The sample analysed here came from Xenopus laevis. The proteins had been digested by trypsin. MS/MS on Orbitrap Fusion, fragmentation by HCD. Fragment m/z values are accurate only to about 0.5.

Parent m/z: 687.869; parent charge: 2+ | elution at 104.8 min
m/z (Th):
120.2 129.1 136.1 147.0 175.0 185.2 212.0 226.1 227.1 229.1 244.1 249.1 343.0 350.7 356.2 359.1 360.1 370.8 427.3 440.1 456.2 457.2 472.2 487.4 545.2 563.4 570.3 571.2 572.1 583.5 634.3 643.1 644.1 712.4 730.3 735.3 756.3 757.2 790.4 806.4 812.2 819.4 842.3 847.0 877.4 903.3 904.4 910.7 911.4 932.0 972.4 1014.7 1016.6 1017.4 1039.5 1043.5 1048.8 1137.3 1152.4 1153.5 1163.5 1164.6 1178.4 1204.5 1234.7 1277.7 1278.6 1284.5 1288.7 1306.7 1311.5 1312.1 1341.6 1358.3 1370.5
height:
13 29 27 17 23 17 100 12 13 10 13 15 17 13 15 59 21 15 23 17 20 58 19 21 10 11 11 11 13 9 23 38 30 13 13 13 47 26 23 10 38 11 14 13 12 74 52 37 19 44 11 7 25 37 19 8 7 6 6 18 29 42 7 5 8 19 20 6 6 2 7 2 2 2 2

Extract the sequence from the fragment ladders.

The precursor is at m/z 687.869, its charge is 2+, and its neutral mass is 1373.723 Da.

The y ladder begins at 19.018 (water plus a proton) and is read from the C-terminus:
y1 175.0: +156.0 = R
y3 360.1: +185.1 = maybe A + N, or G + K/Q; order not shown
y4 457.2: +97.1 = P
y5 643.1: +185.9 = W
y6 756.3: +113.2 = L/I
y7 903.3: +147.0 = F
y8 1016.6: +113.3 = L/I
y9 1163.5: +146.9 = F
y10 1277.7: +114.2 = N
From the last y ion to the intact peptide (MH+): 97.0 = P

Reading from the N-terminal end, the b series starts at a proton (1.007):
b2 212.0: +211.0 = maybe N + P; order not shown
b3 359.1: +147.1 = F
b4 472.2: +113.1 = L/I

Result: PNFLFLWP[185.1]R, incomplete where a mass is shown. Leu and Ile weigh the same, so both are written L.

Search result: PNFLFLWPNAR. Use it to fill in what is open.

185.1: NA, 185.080 by calculation
The peptide's calculated mass is 1373.724 Da.

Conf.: almost certain
Explained peaks: y1 at 175.0 | y3 at 360.1 | y4 at 457.2 | y5 at 643.1 | y6 at 756.3 | y7 at 903.3 | y8 at 1016.6 | y9 at 1163.5 | y10 at 1277.7 | b2 at 212.0 | b3 at 359.1 | b4 at 472.2 | y2-17 at 229.1 | y4-17 at 440.1 | y6 13C at 757.2 | y7 13C at 904.4